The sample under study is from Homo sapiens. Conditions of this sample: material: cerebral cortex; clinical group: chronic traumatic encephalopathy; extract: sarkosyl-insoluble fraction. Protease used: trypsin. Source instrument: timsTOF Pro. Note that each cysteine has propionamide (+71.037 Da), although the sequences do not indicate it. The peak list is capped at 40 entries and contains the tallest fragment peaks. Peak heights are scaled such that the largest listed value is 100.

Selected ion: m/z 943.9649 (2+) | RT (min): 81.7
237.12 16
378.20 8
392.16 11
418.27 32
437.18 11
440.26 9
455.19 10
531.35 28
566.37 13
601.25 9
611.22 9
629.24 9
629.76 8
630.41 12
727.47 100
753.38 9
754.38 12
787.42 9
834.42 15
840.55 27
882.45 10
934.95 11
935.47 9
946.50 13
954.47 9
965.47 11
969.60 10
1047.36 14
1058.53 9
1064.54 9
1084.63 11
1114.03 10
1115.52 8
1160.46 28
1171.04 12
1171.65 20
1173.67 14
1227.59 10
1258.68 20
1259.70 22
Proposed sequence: YGFSCSSDELPVLGLTK, secure, 99%
Modifications: only the fixed ones; Elemental formula: C84H131N19O28S; Calculated monoisotopic mass: 1885.9132 Da; Explained intensity: 62%; Taxon: Homo sapiens; Observed mass: 1885.915 Da; Termini: one end was not made by the enzyme; Order not fixed by the main ion series: Y1-S4, G14-K17
Peak annotations:
| m/z | ion |
|---|---|
| 418.27 | y4 |
| 437.18 | b4-H2O |
| 455.19 | b4 |
| 531.35 | y5 |
| 601.25 | a5 |
| 611.22 | b5-H2O |
| 629.24 | b5 |
| 630.41 | y6 |
| 727.47 | y7 |
| 840.55 | y8 |
| 934.95 | precursor-H2O(2+) |
| 969.60 | y9 |
| 1047.36 | b9 |
| 1084.63 | y10 |
| 1160.46 | b10 |
| 1171.65 | y11 |
| 1258.68 | y12 |
| 1259.70 | y12 iso1 |